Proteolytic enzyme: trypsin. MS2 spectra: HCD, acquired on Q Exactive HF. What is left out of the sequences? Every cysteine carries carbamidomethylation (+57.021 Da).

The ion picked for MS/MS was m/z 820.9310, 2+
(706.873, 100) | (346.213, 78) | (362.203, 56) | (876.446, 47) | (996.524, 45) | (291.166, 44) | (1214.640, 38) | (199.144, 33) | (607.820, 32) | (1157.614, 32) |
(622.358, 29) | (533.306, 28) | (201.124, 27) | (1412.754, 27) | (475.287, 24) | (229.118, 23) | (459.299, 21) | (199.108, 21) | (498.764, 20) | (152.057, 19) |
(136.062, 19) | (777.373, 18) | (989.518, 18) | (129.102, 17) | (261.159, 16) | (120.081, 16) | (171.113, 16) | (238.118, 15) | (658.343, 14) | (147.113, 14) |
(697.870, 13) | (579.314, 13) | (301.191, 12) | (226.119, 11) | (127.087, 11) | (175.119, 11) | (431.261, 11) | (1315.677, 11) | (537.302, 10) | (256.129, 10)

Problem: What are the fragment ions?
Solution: 147.113 = y1 +K; 533.306 = y4 +ERT; 777.373 = y6 +ED; 876.446 = y7 +V; 989.518 = y8 +I; 1157.614 = y10 +PA; 579.314 = y10^2+; 1214.640 = y11 +G; 607.820 = y11^2+; 1315.677 = y12 +T; 658.343 = y12^2+; 1412.754 = y13 +P; 706.873 = y13^2+; 229.118 = b2 +VE; 129.102 = y1-H2O; 697.870 = y13-H2O^2+; 201.124 = a2; 171.113 = internal-PT-CO; 199.108 = internal-PT; 226.119 = internal-GPA; 238.118 = internal-PTG-H2O; 256.129 = internal-PTG; 537.302 = internal-PTGPAI

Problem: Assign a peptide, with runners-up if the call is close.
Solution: VEPTGPAIVEDERTK
Confidence in the match: high, 99%